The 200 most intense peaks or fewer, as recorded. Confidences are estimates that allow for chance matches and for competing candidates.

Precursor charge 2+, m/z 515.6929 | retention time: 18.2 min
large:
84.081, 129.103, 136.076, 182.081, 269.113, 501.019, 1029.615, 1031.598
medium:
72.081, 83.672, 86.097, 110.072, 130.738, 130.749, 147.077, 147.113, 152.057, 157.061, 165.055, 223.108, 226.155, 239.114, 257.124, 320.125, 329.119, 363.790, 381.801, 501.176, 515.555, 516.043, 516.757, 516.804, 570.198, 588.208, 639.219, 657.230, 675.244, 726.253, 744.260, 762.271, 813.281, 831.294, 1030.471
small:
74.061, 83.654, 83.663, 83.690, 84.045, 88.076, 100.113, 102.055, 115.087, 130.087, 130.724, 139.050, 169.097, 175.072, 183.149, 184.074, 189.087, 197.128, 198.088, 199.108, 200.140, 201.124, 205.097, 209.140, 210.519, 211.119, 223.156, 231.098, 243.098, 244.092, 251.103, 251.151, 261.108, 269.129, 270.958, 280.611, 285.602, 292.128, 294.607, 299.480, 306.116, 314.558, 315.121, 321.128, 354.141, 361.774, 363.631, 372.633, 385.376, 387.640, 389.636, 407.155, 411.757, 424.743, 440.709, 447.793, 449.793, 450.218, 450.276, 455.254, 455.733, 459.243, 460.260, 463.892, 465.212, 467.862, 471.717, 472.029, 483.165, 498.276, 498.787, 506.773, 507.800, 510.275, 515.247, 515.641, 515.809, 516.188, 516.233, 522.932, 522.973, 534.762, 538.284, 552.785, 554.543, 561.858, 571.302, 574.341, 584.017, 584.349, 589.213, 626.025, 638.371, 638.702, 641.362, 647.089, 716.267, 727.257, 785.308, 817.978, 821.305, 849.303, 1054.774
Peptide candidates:
#1 HTDM[+15.9949]SSSSY - confident
Formula: C40H59N11O19S
Calculated mass: 1029.3709 Da
Error: +0.3 ppm
Share of listed intensity explained: 29%
Bond coverage: 7 of 8
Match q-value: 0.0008
Protein match: KAT8 regulatory NSL complex subunit 1 (KANSL1, Q7Z3B3)
Location: 802-810
Ions assigned: 182.08 (y1), 136.08 (imm. Y), 269.11 (y2), 110.07 (imm. H), 744.26 (b7-H2O), 588.21 (b5), 831.29 (b8-H2O), 657.23 (b6-H2O), 675.24 (b6), 501.18 (b4), 329.12 (b6-H2O++), 762.27 (b7), 239.11 (b2), 570.20 (b5-H2O), 849.30 (b8), 251.10 (y2-H2O), 74.06 (imm. T), 483.17 (b4-H2O), 821.31 (a8), 354.14 (b3), 285.60 (b5-H2O++), 785.31 (b8-CH4SO), 372.63 (b7-H2O++), 294.61 (b5++), 211.12 (a2), 589.21 (b5 M+1)

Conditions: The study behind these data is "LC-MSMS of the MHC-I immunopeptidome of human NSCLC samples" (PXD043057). Species sampled: Homo sapiens. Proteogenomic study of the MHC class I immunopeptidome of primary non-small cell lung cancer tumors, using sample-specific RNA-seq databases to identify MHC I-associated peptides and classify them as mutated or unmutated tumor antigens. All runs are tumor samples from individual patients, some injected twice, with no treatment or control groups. Recorded for this sample: material: lung tumor tissue; clinical group: non-small cell lung carcinoma; extract: MHC class I immunoprecipitation (W6/32), eluted peptides. Sample preparation did not include digestion with a protease. Data acquired on orbitrap.